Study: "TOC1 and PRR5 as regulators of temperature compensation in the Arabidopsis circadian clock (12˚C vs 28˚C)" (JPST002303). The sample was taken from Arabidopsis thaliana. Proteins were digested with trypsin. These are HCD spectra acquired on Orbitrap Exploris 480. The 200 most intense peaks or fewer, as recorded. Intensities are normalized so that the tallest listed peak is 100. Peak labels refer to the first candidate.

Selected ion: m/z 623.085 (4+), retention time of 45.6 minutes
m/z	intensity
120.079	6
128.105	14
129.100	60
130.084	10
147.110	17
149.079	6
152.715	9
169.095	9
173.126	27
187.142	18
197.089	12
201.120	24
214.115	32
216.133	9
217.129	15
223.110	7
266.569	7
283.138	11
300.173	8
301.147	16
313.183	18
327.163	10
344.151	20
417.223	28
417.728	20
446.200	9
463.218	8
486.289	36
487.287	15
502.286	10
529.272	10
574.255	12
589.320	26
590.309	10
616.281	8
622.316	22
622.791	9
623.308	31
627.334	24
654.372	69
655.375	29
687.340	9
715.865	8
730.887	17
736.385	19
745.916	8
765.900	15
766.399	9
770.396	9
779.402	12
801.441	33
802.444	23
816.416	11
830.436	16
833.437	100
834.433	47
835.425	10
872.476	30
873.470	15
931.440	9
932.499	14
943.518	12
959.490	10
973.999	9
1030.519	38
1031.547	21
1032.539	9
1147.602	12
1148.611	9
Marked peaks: {"147.110": "y1 +K", "502.286": "y4 +NQL", "589.320": "y5 +S", "736.385": "y6 +F", "833.437": "y7 +P", "417.223": "y7^2", "932.499": "y8 +V", "1147.602": "y10 +SQ", "765.900": "y14^2", "830.436": "y15^2 +E", "201.120": "b2 +VT", "959.490": "b9", "1030.519": "b10 +A", "779.402": "b15^2", "129.100": "y1-H2O", "130.084": "y1-NH3", "816.416": "y7-NH3", "770.396": "b15-H2O^2", "173.126": "a2", "313.183": "internal PSK", "446.200": "internal PFSN", "574.255": "internal PFSNQ", "627.334": "internal PSKSQV", "687.340": "internal PFSNQL", "120.079": "F immonium", "417.728": "y7^2 isotope", "766.399": "y14^2 isotope", "1148.611": "y10 isotope"}
Ranked matches:
  VTTIKSEAEAPSKSQVPFSNQLK: 0.90
Chemical formula: C109H181N29O37; Calculated mass: 2488.3173 Da; Measured neutral mass: 2488.311 Da